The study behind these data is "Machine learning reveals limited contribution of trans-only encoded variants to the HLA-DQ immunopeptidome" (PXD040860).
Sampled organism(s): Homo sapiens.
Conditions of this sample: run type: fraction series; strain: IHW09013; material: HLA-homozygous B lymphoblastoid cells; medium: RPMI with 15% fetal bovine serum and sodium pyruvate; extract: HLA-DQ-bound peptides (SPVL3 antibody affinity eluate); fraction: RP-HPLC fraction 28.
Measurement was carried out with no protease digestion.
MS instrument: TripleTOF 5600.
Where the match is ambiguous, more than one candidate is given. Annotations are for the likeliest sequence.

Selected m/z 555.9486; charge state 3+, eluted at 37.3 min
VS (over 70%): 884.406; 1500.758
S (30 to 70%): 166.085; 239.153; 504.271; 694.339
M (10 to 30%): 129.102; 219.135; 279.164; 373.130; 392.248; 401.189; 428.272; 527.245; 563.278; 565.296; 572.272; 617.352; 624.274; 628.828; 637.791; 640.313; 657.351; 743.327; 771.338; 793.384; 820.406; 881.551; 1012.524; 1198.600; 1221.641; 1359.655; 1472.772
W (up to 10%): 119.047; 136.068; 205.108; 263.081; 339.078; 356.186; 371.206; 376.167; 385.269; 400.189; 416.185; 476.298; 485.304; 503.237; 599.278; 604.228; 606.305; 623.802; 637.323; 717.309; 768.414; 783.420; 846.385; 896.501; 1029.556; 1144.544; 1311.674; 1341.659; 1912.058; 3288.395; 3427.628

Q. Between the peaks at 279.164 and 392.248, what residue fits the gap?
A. The difference is 113.084, which corresponds to leucine or isoleucine (L/I), residue mass 113.084.

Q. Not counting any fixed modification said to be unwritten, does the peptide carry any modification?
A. Yes. To be listed: oxidation on M1.

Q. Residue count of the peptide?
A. The peptide has 13 residues.

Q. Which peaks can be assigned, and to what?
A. y1 (166.085), y2 (279.164), y3 (392.248), b5 (624.274), b6 (771.338), b7 (884.406), b8 (1012.524), b9++ (572.272), b10++ (637.791), b11++ (694.339), b12 (1500.758), b7-CH4SO (820.406), b9-H2O++ (563.278), a6 (743.327), a12 (1472.772), internal MMI (376.167), internal IKMM (504.271)

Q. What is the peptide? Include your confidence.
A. M(ox)PHNQFIKMMIIF (confidence 98%)